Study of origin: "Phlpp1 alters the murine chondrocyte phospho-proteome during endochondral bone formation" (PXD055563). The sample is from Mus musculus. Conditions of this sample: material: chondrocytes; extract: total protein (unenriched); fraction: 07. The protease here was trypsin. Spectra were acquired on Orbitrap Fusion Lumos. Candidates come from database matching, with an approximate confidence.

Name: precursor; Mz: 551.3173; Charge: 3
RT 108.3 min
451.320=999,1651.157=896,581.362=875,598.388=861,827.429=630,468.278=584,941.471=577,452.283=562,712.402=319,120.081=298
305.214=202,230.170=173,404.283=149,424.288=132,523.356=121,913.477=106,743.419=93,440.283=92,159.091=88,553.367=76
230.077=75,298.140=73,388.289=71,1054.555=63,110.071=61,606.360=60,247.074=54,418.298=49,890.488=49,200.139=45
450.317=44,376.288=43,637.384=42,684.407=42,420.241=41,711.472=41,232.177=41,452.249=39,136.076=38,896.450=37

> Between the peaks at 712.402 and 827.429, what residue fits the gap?
Here the gap is 115.027, a match for aspartate (D) with its residue mass of 115.027.

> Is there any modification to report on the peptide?
Yes, the peptide is modified: a TMTpro tag on the N-terminus and a TMTpro tag on K8.

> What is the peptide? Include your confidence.
[TMTpro]-YLMDNLFK[TMTpro] (0.99)

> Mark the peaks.
y1+ +K[TMTpro] = 451.320, y2+ +F = 598.388, y3+ +L = 711.472, b1+ +[TMTpro]-Y = 468.278, b2+ +L = 581.362, b3+ +M = 712.402, b4+ +D = 827.429, b5+ +N = 941.471, b6+ +L = 1054.555, a1+ = 440.283, a2+ = 553.367, a3+ = 684.407, a5+ = 913.477, internal DN = 230.077, internal MD = 247.074, Imm-F = 120.081, Imm-Y = 136.076, cleaved tag = 305.214

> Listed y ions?
y1, y2 and y3.

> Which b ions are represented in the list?
b1, b2, b3, b4, b5 and b6.